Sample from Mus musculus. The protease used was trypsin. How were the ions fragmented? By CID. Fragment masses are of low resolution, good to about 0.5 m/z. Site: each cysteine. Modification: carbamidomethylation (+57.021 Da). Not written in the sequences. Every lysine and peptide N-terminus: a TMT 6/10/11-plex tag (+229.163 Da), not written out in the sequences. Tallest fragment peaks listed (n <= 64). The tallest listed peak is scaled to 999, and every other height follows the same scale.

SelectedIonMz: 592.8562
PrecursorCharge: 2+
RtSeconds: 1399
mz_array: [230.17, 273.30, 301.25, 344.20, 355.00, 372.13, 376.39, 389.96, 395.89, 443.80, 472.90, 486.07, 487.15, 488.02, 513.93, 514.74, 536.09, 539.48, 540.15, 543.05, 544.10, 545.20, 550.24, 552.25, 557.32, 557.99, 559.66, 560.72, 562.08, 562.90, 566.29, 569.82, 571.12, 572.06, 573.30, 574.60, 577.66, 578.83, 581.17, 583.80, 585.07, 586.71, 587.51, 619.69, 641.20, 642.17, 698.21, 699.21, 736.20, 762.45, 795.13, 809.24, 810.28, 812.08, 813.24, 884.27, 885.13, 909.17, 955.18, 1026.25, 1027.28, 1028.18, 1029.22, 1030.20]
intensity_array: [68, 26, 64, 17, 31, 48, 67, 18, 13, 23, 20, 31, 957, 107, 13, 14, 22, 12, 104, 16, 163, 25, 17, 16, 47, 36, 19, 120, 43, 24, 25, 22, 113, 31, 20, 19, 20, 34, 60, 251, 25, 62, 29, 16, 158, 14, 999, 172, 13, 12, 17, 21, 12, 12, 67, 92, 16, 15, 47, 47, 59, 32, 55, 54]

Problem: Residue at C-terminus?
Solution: It is lysine (K).

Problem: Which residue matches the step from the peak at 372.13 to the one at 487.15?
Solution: The gap comes to 115.02. The residue that fits is aspartate (D), residue mass 115.03.

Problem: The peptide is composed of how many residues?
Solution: The peptide is 8 residues long.

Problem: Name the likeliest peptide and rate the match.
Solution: AADGPPAK - 0.98

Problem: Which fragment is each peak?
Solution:
mz,ion
698.21,y5
813.24,y6
884.27,y7
372.13,b2
487.15,b3
809.24,b7
544.10,y3 or b4
641.20,y4 or b5
583.80,precursor-18^2
488.02,b3 M+1
699.21,y5 M+1
810.28,b7 M+1
885.13,y7 M+1

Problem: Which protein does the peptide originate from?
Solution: F-box only protein 31 (Fbxo31, Q3TQF0), residues 383 to 390.

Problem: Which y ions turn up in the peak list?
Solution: y5, y6 and y7.

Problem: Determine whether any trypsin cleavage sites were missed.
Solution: Missed cleavages: none.